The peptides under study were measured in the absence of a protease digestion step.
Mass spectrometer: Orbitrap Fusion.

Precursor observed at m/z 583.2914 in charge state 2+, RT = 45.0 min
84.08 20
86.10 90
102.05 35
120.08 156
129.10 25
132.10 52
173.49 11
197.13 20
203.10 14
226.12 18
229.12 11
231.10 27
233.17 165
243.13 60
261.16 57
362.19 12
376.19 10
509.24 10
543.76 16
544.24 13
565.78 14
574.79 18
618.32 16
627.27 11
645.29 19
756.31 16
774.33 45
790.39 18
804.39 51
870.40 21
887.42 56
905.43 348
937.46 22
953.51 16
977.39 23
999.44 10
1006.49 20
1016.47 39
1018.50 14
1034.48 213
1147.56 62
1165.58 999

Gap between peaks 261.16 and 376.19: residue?
For a gap of 115.03, the match is aspartate (D), with residue mass 115.03.

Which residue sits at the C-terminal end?
Leucine or isoleucine, L/I.

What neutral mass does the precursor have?
1164.568 Da, the result of (m/z minus 1.00728) times 2.

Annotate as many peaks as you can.
132.10 [y1 +L] | 362.19 [y3 +TE] | 790.39 [y7] | 1018.50 [y9 +ID] | 261.16 [b2 +FI] | 376.19 [b3 +D] | 618.32 [b5 +KN] | 804.39 [b7 +GE] | 1034.48 [b9 +TE] | 243.13 [y2-H2O] | 887.42 [b8-H2O] | 1016.47 [b9-H2O] | 233.17 [a2] | 1006.49 [a9] | 1165.58 [precursor] | 203.10 [int. ET-CO] | 229.12 [int. ID] | 231.10 [int. ET] | 84.08 [immonium K-NH3] | 86.10 [immonium L/I] | 102.05 [immonium E] | 120.08 [immonium F]

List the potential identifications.
  FIDKNGETEL	99%

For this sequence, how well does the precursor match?
Theoretical m/z 583.2904; mass error +1.7 ppm.

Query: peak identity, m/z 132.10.
Peak m/z 132.10 -> y1: the last residue (L), charge 1+.

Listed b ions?
b2, b3, b5, b7 and b9.